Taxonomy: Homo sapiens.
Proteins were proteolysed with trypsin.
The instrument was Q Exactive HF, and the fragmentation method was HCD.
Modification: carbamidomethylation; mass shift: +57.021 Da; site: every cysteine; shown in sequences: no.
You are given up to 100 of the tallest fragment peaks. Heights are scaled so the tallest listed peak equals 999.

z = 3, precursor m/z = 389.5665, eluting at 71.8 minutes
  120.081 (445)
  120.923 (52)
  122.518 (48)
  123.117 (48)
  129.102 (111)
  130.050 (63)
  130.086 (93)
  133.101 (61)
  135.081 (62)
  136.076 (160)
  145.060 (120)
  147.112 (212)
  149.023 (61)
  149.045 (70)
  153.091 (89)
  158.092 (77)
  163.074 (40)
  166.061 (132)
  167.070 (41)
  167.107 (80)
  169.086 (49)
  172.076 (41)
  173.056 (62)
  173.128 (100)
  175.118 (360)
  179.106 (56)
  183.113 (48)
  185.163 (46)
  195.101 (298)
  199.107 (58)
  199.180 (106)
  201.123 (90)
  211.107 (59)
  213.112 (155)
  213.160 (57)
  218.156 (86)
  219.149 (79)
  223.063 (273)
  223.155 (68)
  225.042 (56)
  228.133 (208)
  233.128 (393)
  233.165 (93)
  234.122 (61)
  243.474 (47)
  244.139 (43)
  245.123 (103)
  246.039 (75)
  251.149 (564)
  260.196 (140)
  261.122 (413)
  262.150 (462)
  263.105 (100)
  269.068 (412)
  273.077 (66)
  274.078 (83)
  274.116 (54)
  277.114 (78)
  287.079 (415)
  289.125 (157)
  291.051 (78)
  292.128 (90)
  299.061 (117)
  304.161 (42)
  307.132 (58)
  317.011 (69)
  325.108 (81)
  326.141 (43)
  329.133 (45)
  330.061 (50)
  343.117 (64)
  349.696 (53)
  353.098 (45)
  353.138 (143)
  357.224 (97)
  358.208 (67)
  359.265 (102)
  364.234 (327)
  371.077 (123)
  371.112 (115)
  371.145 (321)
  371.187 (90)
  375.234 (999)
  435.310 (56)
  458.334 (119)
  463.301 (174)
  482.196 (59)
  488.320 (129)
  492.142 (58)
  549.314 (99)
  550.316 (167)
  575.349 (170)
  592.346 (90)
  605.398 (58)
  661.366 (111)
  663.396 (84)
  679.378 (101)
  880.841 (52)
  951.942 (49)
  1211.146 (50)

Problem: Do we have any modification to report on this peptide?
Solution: No, none.

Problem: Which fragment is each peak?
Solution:
158.092,y1-NH3
175.118,y1
223.155,a2
244.139,y2-H2O
245.123,y2-NH3
251.149,b2
262.150,y2
357.224,y3-H2O
358.208,y3-NH3
364.234,b3
375.234,y3
435.310,a4
463.301,b4
488.320,y4
575.349,y5
592.346,b5
661.366,b6-H2O
679.378,b6

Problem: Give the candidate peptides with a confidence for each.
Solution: LHLVESLLSR (secure, 99%)

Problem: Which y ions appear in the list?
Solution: y1, y2, y3, y4 and y5.

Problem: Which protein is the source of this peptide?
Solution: Proteasome adapter and scaffold protein ECM29 (ECPAS, Q5VYK3), residues 838 to 847.

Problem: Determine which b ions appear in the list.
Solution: b2, b3, b4, b5 and b6.